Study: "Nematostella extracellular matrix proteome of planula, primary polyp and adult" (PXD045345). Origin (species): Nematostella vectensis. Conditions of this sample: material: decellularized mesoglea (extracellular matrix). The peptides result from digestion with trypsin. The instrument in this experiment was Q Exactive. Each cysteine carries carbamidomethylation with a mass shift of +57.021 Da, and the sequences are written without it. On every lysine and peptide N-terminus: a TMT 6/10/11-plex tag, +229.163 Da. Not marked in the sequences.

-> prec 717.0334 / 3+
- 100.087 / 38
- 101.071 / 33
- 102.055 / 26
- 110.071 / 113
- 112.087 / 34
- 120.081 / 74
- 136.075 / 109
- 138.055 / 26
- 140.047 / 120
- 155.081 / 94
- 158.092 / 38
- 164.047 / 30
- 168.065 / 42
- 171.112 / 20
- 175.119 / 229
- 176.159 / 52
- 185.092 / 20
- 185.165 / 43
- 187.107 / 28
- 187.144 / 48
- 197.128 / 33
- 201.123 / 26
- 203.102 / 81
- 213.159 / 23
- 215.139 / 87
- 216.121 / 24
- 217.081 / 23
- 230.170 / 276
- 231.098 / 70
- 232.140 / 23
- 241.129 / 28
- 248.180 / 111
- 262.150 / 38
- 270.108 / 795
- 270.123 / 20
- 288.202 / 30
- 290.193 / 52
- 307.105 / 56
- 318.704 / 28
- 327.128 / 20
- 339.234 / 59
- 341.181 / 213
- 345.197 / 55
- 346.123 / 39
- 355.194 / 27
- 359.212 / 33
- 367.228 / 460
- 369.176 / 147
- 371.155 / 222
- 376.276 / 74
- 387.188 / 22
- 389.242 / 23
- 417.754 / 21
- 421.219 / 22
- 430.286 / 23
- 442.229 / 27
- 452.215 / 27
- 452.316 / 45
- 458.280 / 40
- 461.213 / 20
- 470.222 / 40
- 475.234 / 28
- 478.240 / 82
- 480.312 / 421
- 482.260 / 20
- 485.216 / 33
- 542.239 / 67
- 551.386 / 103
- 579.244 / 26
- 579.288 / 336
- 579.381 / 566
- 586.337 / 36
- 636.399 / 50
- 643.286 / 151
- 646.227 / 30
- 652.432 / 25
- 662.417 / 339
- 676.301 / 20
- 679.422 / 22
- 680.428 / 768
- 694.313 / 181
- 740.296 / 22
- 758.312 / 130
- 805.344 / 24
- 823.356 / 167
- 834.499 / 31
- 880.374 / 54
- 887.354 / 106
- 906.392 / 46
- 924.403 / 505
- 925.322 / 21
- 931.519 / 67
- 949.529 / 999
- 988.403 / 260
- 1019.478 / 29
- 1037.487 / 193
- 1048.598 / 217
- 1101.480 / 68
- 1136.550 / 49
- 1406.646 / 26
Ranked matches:
- HIVTPGDVITEDTGYM[Oxidation]R - firm, 99%
Modifications: oxidation on M16 | Monoisotopic mass: 2148.0724 Da | Explained intensity: 83% | Backbone bonds with an ion: 15 of 16 | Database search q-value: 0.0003 | From protein: Ribosomal RNA-processing protein 4 (NEMVEDRAFT_v1g212749, A7SIE5) | Protein positions: 24-40 | Neutral mass: 2148.078 Da
Peaks accounted for:
- 175.12: y1 +R
- 485.22: y3 +YM[Oxidation]
- 542.24: y4 +G
- 643.29: y5 +T
- 758.31: y6 +D
- 887.35: y7 +E
- 988.40: y8 +T
- 1101.48: y9 +I
- 367.23: b1 +H
- 480.31: b2 +I
- 579.38: b3 +V
- 290.19: b3²⁺
- 680.43: b4 +T
- 389.24: b5²⁺ +P
- 834.50: b6 +G
- 417.75: b6²⁺
- 949.53: b7 +D
- 1048.60: b8 +V
- 158.09: y1-NH3
- 421.22: y3-CH4SO
- 478.24: y4-CH4SO
- 579.29: y5-CH4SO
- 694.31: y6-CH4SO
- 740.30: y6-H2O
- 823.36: y7-CH4SO
- 924.40: y8-CH4SO
- 1037.49: y9-CH4SO
- 1136.55: y10-CH4SO
- 662.42: b4-H2O
- 931.52: b7-H2O
- 339.23: a1
- 452.32: a2
- 551.39: a3
- 652.43: a4
- 155.08: internal PG
- 185.17: internal IV-CO
- 187.14: internal IT-CO
- 197.13: internal IT-H2O
- 201.12: internal VT
- 203.10: internal TE-CO
- 213.16: internal IV
- 215.14: internal IT
- 217.08: internal DT
- 231.10: internal TE
- 270.11: internal PGD
- 346.12: internal TED
- 355.19: internal VTPG
- 369.18: internal PGDV
- 371.16: internal TPGD
- 482.26: internal PGDVI
- 102.06: immonium E
- 110.07: immonium H
- 112.09: immonium R-NH3
- 136.08: immonium Y
- 230.17: whole tag